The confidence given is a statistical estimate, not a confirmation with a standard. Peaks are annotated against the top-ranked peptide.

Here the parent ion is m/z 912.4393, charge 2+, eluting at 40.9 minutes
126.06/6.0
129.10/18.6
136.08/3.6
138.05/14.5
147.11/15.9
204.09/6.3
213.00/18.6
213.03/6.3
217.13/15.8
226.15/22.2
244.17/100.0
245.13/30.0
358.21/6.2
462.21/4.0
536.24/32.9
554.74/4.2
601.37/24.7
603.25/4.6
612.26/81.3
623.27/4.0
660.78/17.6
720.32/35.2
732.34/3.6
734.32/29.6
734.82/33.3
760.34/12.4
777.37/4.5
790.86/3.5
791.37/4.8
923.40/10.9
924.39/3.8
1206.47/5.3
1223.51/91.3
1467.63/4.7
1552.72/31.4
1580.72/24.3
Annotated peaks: 129.10 (y1-H2O), 136.08 (immonium Y), 147.11 (y1), 217.13 (int(PF-CO)), 226.15 (y2-H2O), 244.17 (y2), 245.13 (int(PF)), 358.21 (int(PFI)), 462.21 (b7²⁺), 536.24 (b4), 554.74 (b9²⁺), 601.37 (y5), 603.25 (b10-H2O²⁺), 612.26 (b10²⁺), 623.27 (b5), 660.78 (b11²⁺), 734.32 (b12²⁺), 734.82 (b12²⁺ 13C), 760.34 (b6), 790.86 (b13²⁺), 791.37 (b13²⁺ 13C), 923.40 (b7), 1206.47 (b10-NH3), 1223.51 (b10), 1467.63 (b12), 1552.72 (a13), 1580.72 (b13)
Suggested sequence: RYTDSHYGQDPFIPK 99%
Modifications: none | Chemical formula: C83H118N22O25 | Calculated mass: 1822.8638 Da | Error: +0.1 ppm | Intensity explained: 87% | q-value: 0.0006 | Protein match: Vitellogenin domain-containing protein (DPMN_192633, A0A9D4BFA6) | Position in protein: 528-542 | Organism: Dreissena polymorpha | Order not fixed by the main ion series: R1-D4, G8-Q9

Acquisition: Sample from Dreissena polymorpha. Protease for the digest: trypsin. Recorded on Q Exactive HF.